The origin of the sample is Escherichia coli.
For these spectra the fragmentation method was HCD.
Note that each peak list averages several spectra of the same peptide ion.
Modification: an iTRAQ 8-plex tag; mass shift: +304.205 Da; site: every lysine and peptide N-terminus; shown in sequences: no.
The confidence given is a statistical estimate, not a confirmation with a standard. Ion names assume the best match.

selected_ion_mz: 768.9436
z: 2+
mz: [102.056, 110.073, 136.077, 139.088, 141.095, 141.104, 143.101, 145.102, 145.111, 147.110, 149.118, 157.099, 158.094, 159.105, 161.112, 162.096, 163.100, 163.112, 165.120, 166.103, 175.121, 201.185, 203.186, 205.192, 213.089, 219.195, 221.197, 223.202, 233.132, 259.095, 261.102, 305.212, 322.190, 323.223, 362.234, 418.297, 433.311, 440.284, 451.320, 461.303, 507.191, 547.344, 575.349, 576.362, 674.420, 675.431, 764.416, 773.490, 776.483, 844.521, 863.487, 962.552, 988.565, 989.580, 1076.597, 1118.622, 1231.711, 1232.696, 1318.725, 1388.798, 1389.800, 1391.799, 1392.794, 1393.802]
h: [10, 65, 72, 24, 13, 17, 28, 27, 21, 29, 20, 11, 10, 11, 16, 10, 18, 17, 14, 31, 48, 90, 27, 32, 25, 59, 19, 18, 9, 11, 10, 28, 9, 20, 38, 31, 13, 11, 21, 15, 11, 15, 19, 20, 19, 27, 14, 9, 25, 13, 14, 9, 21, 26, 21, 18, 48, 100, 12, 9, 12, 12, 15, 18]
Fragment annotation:
175.121 → y1 +R
764.416 → y7
863.487 → y8 +V
962.552 → y9 +V
1076.597 → y10 +N
362.234 → b1 +G
461.303 → b2 +V
575.349 → b3 +N
674.420 → b4 +V
773.490 → b5 +V
844.521 → b6 +A
158.094 → y1-NH3
433.311 → a2
136.077 → imm(Y)
305.212 → tag ion
Possible peptides:
- GVNVVALYGGQR	0.99
Modifications: only the fixed ones
Theoretical neutral mass: 1535.8727 Da
Intensity explained: 23%
Backbone bonds with an ion: 7 of 11
Species: Escherichia coli